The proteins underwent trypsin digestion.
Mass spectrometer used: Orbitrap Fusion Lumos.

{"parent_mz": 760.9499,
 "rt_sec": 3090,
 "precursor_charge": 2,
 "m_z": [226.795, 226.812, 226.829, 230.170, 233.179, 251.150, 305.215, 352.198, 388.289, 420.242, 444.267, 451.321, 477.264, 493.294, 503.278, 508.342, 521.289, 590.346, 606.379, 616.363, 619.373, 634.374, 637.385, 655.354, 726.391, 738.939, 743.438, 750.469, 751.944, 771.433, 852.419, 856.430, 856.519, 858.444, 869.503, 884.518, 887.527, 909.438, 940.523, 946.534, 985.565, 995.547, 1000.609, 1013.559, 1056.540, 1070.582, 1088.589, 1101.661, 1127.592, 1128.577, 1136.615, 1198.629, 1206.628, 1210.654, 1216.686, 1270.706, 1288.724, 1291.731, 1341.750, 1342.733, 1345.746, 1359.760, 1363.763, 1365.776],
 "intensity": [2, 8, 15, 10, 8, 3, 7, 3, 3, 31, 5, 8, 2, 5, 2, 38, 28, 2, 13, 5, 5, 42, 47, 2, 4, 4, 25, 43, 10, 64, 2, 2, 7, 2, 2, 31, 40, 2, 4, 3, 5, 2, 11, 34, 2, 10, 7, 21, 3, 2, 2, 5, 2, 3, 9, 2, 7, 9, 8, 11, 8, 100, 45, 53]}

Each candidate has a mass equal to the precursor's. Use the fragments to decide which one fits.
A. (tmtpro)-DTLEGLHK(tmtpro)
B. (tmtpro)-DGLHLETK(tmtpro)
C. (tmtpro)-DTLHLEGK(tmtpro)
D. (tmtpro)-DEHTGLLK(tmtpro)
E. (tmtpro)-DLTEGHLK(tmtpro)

It is C, (tmtpro)-DTLHLEGK(tmtpro). b and y ion matches: 9 for A, 6 for B, 15 for C, 4 for D and 7 for E.

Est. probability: 0.99
Assignments: 251.15: internal LH | 305.22: tag ion | 352.20: internal TLH | 420.24: b1 | 444.27: y5²⁺ | 451.32: y1 | 493.29: a2 | 503.28: b2-H2O | 508.34: y2 | 521.29: b2 | 606.38: a3 | 616.36: b3-H2O | 619.37: y3-H2O | 634.37: b3 | 637.39: y3 | 743.44: a4 | 750.47: y4 | 751.94: prec-H2O²⁺ | 771.43: b4 | 856.52: a5 | 884.52: b5 | 887.53: y5 | 985.57: a6 | 995.55: b6-H2O | 1000.61: y6 | 1013.56: b6 | 1070.58: b7 | 1101.66: y7